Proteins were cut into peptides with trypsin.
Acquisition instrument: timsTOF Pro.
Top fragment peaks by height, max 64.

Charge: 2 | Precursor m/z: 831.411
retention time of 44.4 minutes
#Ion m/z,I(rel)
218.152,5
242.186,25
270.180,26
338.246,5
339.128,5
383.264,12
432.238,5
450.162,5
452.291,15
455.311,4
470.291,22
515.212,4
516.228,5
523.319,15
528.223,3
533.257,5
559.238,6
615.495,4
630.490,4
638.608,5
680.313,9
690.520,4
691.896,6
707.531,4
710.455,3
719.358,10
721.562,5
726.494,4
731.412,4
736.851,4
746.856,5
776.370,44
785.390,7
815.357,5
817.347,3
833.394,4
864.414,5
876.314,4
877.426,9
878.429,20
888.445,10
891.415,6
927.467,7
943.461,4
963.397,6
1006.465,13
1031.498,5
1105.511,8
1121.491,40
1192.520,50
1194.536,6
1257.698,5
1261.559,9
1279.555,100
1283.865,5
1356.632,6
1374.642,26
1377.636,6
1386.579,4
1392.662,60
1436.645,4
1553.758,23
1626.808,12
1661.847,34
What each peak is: y2 +AK at 218.152, y4 +DV at 432.238, y7 +SAE at 719.358, y8 +G at 776.370, y9 +T at 877.426, y10 +E at 1006.465, y11 +D at 1121.491, y12 +A at 1192.520, y13 +S at 1279.555, y14 +I at 1392.662, b2 +[+57.0215]-IV at 270.180, b3 +I at 383.264, b4 +S at 470.291, b7 +ADE at 785.390, b9 +TG at 943.461, y13-18 at 1261.559, y14-18 at 1374.642, b4-18 at 452.291, b5-18 at 523.319, a2 at 242.186
Best candidate: [+57.0215]-IVISADETGSAEDVAK 65%; else another sequence or form 35%